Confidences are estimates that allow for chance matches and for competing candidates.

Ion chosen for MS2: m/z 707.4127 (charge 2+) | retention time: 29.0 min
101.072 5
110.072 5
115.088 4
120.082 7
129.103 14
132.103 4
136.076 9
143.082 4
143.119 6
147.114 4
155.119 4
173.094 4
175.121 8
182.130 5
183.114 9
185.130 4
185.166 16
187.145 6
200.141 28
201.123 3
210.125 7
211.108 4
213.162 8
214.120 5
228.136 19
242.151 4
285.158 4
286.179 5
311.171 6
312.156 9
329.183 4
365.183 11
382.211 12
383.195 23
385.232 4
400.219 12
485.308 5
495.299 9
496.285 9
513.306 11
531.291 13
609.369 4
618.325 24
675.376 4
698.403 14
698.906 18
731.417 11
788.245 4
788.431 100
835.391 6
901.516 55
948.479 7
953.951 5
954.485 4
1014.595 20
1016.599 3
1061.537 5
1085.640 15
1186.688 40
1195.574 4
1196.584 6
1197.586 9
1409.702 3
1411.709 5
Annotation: a_1 = 101.072, int(TA) = 173.094, y_1 = 175.121, int(VT-H2O) = 183.114, int(AL) = 185.130, a_2 = 200.141, int(VT) = 201.123, b_2-H2O = 210.125, b_2-NH3 = 211.108, b_2 = 228.136, int(TAL) = 286.179, b_3-H2O = 311.171, b_3-NH3 = 312.156, b_3 = 329.183, b_4-H2O = 382.211, b_4-NH3 = 383.195, b_4 = 400.219, a_5 = 485.308, b_5-H2O = 495.299, b_5-NH3 = 496.285, b_5 = 513.306, y_5 = 531.291, b_6-NH3 = 609.369, y_6 = 618.325, parent-H2O++ = 698.403, parent-NH3++ = 698.906, y_7 = 731.417, y_8 = 788.431, y_9 = 901.516, y_10 = 1014.595, y_11 = 1085.640, y_12 = 1186.688
Candidate: QVTALIGLSPTASR
Estimated confidence: 0.99
Also possible: n/a
Formula: C61H108N18O20; Precursor error: +8.6 ppm; Bond coverage: 9 of 13; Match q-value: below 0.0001; Observed mass: 1412.811 Da

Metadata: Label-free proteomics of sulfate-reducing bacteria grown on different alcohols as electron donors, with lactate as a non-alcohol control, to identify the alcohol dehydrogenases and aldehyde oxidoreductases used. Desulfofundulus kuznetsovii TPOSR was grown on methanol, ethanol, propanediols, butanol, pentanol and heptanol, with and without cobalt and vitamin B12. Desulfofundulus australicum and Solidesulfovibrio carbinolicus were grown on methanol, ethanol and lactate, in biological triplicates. Digestion: trypsin. For these measurements the instrument was Orbitrap Exploris 480 and fragmentation was done by HCD.